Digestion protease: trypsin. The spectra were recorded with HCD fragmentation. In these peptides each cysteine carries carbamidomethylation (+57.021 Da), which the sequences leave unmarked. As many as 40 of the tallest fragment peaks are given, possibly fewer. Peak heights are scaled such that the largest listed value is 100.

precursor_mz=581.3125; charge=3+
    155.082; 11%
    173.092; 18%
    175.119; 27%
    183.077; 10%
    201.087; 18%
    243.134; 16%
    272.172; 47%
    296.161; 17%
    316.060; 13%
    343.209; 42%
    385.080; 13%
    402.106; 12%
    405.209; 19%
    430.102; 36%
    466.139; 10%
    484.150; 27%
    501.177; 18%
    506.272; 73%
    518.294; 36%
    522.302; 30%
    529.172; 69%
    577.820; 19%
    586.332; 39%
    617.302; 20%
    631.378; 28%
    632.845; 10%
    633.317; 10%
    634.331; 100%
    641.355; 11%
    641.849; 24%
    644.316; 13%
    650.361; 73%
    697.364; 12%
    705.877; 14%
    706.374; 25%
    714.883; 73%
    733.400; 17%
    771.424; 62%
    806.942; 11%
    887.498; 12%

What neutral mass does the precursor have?
From (m/z − 1.00728) × 3 we get 1740.916 Da.

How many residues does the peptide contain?
14 residues in total.

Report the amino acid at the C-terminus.
R = arginine.

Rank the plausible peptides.
EALEQQRQQLLTER, 0.99

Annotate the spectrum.
- 175.12: y1 +R
- 405.21: y3 +TE
- 518.29: y4 +L
- 631.38: y5 +L
- 887.50: y7 +QQ
- 522.30: y8^2+ +R
- 586.33: y9^2+ +Q
- 650.36: y10^2+ +Q
- 714.88: y11^2+ +E
- 771.42: y12^2+ +L
- 806.94: y13^2+ +A
- 201.09: b2 +EA
- 577.82: y9-NH3^2+
- 641.36: y10-H2O^2+
- 641.85: y10-NH3^2+
- 705.88: y11-H2O^2+
- 706.37: y11-NH3^2+
- 183.08: b2-H2O
- 296.16: b3-H2O
- 173.09: a2
- 243.13: int LE

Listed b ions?
b2.

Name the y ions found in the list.
y1, y3, y4, y5, y7, y8, y9, y10, y11, y12 and y13.